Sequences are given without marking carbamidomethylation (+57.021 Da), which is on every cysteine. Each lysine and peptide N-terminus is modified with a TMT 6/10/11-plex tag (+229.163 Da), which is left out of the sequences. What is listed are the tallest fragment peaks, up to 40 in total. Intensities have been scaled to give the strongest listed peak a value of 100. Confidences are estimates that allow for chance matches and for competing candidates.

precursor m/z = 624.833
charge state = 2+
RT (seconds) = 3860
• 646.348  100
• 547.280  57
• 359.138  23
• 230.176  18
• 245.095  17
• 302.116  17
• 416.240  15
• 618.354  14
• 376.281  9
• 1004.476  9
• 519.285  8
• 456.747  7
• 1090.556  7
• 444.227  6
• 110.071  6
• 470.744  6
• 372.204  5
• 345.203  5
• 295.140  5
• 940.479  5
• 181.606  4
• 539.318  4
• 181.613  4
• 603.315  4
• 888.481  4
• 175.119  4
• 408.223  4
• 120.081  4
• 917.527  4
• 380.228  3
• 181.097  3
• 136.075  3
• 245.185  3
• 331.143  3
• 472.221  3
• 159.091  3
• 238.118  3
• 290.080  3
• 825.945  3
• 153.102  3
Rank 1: DAMVPM[+15.9949]GGLL
Posterior probability: 0.98
Elemental formula: C51[13C]4H94N11[15N]O16S2
Calculated mass: 1247.6457 Da
Share of listed intensity explained: 62%
Cleavages seen: 5 of 9
Measured neutral mass: 1247.651 Da
Termini: one end was not made by the enzyme
Order not shown by the fragments: P5-G8
Assignments:
mz,ion
245.095,int. PM[+15.9949]
245.185,y2
302.116,int. PM[+15.9949]G
345.203,b1
416.240,b2
519.285,a3
547.280,b3
603.315,y6
618.354,a4
646.348,b4
940.479,b8-CH4SO
1004.476,b8

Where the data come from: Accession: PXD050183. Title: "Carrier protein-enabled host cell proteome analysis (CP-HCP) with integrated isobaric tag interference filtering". Origin (species): Escherichia coli. Experimental condition: strain: DH5-alpha; material: cell lysate digest; medium: LB broth. The proteins underwent trypsin digestion. Mass spectrometer Orbitrap Fusion, fragmentation HCD.